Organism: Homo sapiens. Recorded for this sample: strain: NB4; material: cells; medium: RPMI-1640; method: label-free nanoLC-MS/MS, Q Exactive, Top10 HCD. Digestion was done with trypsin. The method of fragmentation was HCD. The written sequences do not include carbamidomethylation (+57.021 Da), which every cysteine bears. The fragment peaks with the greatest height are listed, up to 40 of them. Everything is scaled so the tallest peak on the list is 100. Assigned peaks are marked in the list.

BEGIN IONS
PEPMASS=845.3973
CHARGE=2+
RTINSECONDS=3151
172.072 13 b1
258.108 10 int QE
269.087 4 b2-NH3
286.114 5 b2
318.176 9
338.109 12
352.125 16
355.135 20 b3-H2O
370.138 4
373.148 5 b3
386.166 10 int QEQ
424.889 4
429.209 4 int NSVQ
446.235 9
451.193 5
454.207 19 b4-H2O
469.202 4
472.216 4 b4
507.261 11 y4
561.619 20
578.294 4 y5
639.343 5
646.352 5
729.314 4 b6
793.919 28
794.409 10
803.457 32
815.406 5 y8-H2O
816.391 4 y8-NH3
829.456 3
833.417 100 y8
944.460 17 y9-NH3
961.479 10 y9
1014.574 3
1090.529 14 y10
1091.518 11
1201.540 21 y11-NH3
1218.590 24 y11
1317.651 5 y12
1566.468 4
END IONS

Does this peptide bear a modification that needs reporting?
Yes; carbamylation on the N-terminus.

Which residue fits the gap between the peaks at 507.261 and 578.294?
The gap is 71.033, which matches alanine (A), residue mass 71.037.

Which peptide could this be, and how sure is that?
{"(+43.01)-QNSVQEQPGTACLSK": "very strong, 99%"}

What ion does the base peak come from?
m/z 833.417: y8, the last 8 residues (PGTACLSK), charge 1+.

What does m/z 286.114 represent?
The m/z 286.114 peak is b2, meaning the first 2 residues (QN), charge 1+.

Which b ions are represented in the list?
b1, b2, b3, b4 and b6.

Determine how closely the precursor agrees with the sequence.
The calculated value is m/z 845.3967, and the resulting error is +0.7 ppm.